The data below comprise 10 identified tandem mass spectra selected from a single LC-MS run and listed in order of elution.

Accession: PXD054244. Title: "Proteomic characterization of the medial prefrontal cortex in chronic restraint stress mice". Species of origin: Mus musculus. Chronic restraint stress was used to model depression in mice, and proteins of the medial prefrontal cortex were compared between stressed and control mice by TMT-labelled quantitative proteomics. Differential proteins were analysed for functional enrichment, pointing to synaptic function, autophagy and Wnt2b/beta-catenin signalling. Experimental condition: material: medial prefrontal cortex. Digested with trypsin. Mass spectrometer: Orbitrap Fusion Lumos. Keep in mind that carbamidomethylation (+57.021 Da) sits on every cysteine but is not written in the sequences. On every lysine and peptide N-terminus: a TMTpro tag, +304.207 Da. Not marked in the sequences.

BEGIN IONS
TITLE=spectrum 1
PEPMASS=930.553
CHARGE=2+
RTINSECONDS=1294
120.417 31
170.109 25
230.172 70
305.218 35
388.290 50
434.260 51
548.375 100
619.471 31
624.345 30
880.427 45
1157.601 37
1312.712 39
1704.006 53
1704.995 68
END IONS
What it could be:
#1 ESTEEKPK (strong, 90%)
Formula: C63[13C]21H141N13[15N]6O26
Peak identities: 434.26 (b1+) | 548.38 (y2+) | 880.43 (b5+) | 1312.71 (b6+)

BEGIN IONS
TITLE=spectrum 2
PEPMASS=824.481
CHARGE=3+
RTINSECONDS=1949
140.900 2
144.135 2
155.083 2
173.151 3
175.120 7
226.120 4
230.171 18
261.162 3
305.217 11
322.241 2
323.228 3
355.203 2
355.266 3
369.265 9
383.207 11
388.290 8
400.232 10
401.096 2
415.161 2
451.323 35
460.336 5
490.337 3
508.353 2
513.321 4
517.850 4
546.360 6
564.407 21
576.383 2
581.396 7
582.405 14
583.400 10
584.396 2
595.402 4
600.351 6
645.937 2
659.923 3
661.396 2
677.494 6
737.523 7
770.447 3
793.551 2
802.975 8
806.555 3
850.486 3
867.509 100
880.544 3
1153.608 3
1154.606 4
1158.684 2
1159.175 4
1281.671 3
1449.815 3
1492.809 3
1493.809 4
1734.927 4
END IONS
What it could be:
#1 KPISGVQGNDPGISLPQR (very strong, 99%)
Formula: C96[13C]14H185N27[15N]4O32
Peak identities: 155.08 (int(PG)) | 175.12 (y1+) | 226.12 (int(PQ)) | 305.22 (tag ion) | 355.20 (int(PISG)) | 369.27 (b1++) | 383.21 (y3-NH3+) | 400.23 (y3+) | 415.16 (int(QGND)) | 513.32 (y4+) | 517.85 (b4++) | 546.36 (b5++) | 600.35 (y5+) | 659.92 (b7++) | 737.52 (b1+) | 770.45 (y7+) | 802.98 (b10++) | 850.49 (y8-NH3+) | 867.51 (y8+) | 1153.61 (y11+) | 1154.61 (y11+ 13C) | 1281.67 (y12+) | 1734.93 (y17+)

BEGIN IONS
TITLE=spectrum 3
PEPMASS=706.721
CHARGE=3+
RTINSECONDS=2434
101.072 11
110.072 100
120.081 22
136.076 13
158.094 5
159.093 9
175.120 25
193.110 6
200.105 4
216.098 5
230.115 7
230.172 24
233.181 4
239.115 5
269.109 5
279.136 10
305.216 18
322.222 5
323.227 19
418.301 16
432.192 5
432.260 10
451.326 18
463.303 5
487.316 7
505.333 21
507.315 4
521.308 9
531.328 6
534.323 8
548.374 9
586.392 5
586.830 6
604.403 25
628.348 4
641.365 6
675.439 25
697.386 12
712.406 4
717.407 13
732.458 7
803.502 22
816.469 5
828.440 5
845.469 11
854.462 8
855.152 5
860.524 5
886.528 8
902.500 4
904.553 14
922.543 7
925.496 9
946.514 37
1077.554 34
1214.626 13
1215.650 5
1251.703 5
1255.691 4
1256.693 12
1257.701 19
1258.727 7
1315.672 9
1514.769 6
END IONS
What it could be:
#1 LSVAQTHMTQWVGTVR (very strong, 99%)
Formula: C87[13C]7H153N25[15N]2O26S
Peak identities: 101.07 (Imm-Q) | 110.07 (Imm-H) | 158.09 (y1-NH3+) | 159.09 (Imm-W) | 175.12 (y1+) | 200.11 (int(AQ)) | 230.12 (int(QT)) | 239.12 (int(TH)) | 269.11 (int(HM)) | 305.22 (tag ion) | 418.30 (b1+) | 432.26 (y4+) | 487.32 (b2-H2O+) | 505.33 (b2+) | 521.31 (b7++) | 531.33 (y5+) | 586.39 (b3-H2O+) | 586.83 (b8++) | 604.40 (b3+) | 628.35 (b9-H2O++) | 675.44 (b4+) | 717.41 (y6+) | 803.50 (b5+) | 828.44 (y7-NH3+) | 845.47 (y7+) | 886.53 (b6-H2O+) | 904.55 (b6+) | 946.51 (y8+) | 1077.55 (y9+) | 1214.63 (y10+) | 1255.69 (b9-H2O+) | 1315.67 (y11+) | 1514.77 (y13+)

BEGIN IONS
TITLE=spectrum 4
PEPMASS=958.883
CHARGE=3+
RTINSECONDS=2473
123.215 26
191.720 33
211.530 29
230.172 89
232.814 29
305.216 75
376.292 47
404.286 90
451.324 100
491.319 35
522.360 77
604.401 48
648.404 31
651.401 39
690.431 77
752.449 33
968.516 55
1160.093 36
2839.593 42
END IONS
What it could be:
#1 VSLLKDDLQGTQSETEAK (very strong, 99%)
Formula: C106[13C]21H215N25[15N]6O42
Peak identities: 305.22 (tag ion) | 376.29 (a1+) | 404.29 (b1+) | 451.32 (y1+) | 491.32 (b2+) | 522.36 (y2+) | 604.40 (b3+) | 651.40 (y3+) | 690.43 (b7++) | 752.45 (y4+) | 968.52 (y6+)

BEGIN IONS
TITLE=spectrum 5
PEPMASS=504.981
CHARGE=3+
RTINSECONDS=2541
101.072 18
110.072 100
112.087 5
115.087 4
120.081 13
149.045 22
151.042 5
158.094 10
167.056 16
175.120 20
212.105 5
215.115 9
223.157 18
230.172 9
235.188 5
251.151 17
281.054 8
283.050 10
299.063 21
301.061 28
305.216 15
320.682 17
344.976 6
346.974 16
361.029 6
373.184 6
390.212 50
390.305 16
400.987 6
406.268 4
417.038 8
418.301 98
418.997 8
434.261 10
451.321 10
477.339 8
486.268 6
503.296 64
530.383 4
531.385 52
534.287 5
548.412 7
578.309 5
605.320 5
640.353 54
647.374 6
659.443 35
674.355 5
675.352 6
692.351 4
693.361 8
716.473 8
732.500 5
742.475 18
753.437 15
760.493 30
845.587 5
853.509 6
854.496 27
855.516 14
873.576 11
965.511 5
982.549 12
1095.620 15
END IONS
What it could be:
#1 LLQTLHLGTGR (very strong, 99%)
Formula: C61[13C]7H118N18[15N]2O18
Peak identities: 101.07 (Imm-Q) | 110.07 (Imm-H) | 112.09 (Imm-R-NH3) | 158.09 (y1-NH3+) | 175.12 (y1+) | 215.12 (y2-NH3+) | 223.16 (int(LH-CO)) | 251.15 (int(LH)) | 305.22 (tag ion) | 320.68 (y6++) | 373.18 (y4-NH3+) | 390.21 (y4+) | 390.31 (a1+) | 418.30 (b1+) | 486.27 (y5-NH3+) | 503.30 (y5+) | 531.39 (b2+) | 640.35 (y6+) | 659.44 (b3+) | 732.50 (a4+) | 742.48 (b4-H2O+) | 753.44 (y7+) | 760.49 (b4+) | 845.59 (a5+) | 854.50 (y8+) | 873.58 (b5+) | 982.55 (y9+)

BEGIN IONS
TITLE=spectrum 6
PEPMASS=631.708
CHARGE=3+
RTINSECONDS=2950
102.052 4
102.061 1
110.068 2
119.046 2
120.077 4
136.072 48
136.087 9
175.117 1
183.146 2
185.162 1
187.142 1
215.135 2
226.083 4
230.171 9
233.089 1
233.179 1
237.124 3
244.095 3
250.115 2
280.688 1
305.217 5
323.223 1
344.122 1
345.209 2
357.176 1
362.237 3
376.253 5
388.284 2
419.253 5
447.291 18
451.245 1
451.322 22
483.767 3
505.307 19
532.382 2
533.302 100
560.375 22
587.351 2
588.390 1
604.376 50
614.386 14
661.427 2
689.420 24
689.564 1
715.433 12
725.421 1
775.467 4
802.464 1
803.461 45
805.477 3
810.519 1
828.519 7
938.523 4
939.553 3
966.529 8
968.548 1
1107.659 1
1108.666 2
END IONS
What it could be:
#1 AAIENYVLTYK (very strong, 99%)
Formula: C76[13C]14H143N15[15N]4O24
Peak identities: 305.22 (tag ion) | 357.18 (int(IEN)) | 376.25 (b1+) | 447.29 (b2+) | 451.32 (y1+) | 532.38 (a3+) | 560.38 (b3+) | 614.39 (y2+) | 661.43 (a4+) | 689.42 (b4+) | 715.43 (y3+) | 775.47 (a5+) | 803.46 (b5+) | 828.52 (y4+) | 966.53 (b6+)

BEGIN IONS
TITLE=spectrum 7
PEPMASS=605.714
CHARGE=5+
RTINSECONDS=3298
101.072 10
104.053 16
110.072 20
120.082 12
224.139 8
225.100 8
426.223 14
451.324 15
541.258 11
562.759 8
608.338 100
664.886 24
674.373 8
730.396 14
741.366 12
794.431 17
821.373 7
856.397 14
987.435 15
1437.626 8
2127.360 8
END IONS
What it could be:
#1 VNSIRPEDLMQIISHMDSLDNHR (strong, 90%)
Formula: C121[13C]7H211N37[15N]2O41S2
Peak identities: 101.07 (Imm-Q) | 104.05 (Imm-M) | 110.07 (Imm-H) | 225.10 (int(SH)) | 426.22 (y3+) | 541.26 (y4+) | 562.76 (y9++) | 608.34 (b8++) | 664.89 (b9++) | 730.40 (b10++) | 741.37 (y6+) | 794.43 (b11++) | 856.40 (y7+) | 987.44 (y8+)

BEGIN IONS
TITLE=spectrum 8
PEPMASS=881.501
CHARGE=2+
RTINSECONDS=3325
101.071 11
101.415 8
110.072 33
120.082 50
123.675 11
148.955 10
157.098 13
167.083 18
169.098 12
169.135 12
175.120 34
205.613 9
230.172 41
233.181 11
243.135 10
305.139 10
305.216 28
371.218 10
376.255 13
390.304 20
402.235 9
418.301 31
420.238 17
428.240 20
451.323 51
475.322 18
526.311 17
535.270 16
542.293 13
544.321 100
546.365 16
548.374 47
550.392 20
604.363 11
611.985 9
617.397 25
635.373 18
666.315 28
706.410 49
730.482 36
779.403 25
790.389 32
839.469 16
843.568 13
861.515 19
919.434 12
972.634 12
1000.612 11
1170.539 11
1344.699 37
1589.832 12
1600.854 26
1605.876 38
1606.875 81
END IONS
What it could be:
#1 LGAALIEMDQQLR (very strong, 99%)
Formula: C70[13C]7H133N19[15N]2O23S
Peak identities: 101.07 (Imm-Q) | 175.12 (y1+) | 305.22 (tag ion) | 390.30 (a1+) | 418.30 (b1+) | 475.32 (b2+) | 526.31 (y4-H2O+) | 544.32 (y4+) | 546.37 (b3+) | 617.40 (b4+) | 730.48 (b5+) | 790.39 (y6+) | 843.57 (b6+) | 919.43 (y7+) | 1344.70 (y12+)

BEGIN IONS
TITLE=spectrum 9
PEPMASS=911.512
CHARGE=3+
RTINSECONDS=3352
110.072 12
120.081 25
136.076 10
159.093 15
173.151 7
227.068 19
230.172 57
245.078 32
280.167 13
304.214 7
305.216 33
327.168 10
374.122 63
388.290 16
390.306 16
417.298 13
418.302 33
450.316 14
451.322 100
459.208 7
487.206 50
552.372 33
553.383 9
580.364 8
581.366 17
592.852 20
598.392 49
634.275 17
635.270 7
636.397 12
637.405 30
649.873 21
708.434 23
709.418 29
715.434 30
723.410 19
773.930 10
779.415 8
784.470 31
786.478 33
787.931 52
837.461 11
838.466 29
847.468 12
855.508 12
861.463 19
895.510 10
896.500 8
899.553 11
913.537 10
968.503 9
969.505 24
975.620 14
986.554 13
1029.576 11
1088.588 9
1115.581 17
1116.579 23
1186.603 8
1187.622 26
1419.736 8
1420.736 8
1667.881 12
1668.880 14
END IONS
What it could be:
#1 GKFQDNFEFVQWFK (very strong, 99%)
Formula: C113[13C]21H193N23[15N]6O31
Peak identities: 120.08 (Imm-F) | 159.09 (Imm-W) | 305.22 (tag ion) | 451.32 (y1+) | 581.37 (y2-NH3+) | 592.85 (b5++) | 598.39 (y2+) | 649.87 (b6++) | 723.41 (b7++) | 779.42 (b8-NH3++) | 784.47 (y3+) | 787.93 (b8++) | 861.46 (b9++) | 895.51 (y4-NH3+)
Further peaks fit a co-eluting peptide: LYQEMFAWK/2 at m/z 912.51, with 637.41 (y2+) | 838.47 (b4+) | 855.51 (y4+) | 969.51 (b5+) | 986.55 (y5+) | 1116.58 (b6+) | 1187.62 (b7+)

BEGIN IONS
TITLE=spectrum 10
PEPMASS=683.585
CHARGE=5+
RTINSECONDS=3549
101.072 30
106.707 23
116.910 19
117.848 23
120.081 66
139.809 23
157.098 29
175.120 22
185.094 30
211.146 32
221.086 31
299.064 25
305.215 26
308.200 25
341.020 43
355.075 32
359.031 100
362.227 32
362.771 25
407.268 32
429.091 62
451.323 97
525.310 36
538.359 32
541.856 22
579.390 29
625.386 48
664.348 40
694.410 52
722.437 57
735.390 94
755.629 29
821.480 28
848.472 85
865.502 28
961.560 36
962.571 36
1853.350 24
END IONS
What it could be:
#1 ETEALLQSIGISPEPPLVPTPMSPSSK (strong, 90%)
Formula: C140[13C]14H255N31[15N]4O48S
Peak identities: 101.07 (Imm-Q) | 305.22 (tag ion) | 308.20 (int(PPL)) | 407.27 (int(PPLV)) | 451.32 (y1+) | 538.36 (y2+) | 625.39 (y3+) | 664.35 (b3+) | 722.44 (y4+) | 735.39 (b4+) | 821.48 (y13++) | 848.47 (b5+) | 961.56 (b6+) | 962.57 (b6+ 13C)